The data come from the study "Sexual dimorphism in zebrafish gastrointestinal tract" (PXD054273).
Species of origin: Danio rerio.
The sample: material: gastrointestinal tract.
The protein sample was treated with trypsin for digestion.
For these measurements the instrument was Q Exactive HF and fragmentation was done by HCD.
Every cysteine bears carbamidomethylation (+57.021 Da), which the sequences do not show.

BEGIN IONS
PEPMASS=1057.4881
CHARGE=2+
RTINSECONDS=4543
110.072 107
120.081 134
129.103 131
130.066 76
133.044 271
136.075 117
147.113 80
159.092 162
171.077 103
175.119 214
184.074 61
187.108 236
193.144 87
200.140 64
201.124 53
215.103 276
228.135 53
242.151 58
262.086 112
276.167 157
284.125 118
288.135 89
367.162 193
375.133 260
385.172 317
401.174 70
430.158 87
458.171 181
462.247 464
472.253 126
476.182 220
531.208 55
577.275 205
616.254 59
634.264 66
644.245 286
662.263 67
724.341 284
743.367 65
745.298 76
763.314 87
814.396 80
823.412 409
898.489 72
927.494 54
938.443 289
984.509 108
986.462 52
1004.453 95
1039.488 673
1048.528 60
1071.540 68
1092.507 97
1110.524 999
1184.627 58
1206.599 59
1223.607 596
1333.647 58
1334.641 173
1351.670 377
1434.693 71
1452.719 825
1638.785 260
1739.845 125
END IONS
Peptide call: DVCTWTQLATDVFDWTR
Reliability: very high, 99%
Mods: only the fixed ones | Molecular formula: C94H136N24O30S | Theoretical neutral mass: 2112.9575 Da | Error: +2.0 ppm | Protein's organism: Danio rerio | Precursor neutral mass: 2112.962 Da | Stretches of unproven order: D1-V2
Peak labels: 120.081 is immonium F | 133.044 is immonium C(cam) | 159.092 is immonium W | 175.119 is y1 | 187.108 is a2 | 215.103 is b2 | 242.151 is int(QL) | 262.086 is int(CT) | 276.167 is y2 | 288.135 is int(TW) | 375.133 is b3 | 458.171 is b4-H2O | 462.247 is y3 | 476.182 is b4 | 577.275 is y4 | 634.264 is a5 | 644.245 is b5-H2O | 662.263 is b5 | 724.341 is y5 | 745.298 is b6-H2O | 763.314 is b6 | 823.412 is y6 | 938.443 is y7 | 1004.453 is b8 | 1039.488 is y8 | 1092.507 is y9-H2O | 1110.524 is y9 | 1223.607 is y10 | 1333.647 is y11-H2O | 1334.641 is y11-NH3 | 1351.670 is y11 | 1434.693 is y12-H2O | 1452.719 is y12 | 1638.785 is y13 | 1739.845 is y14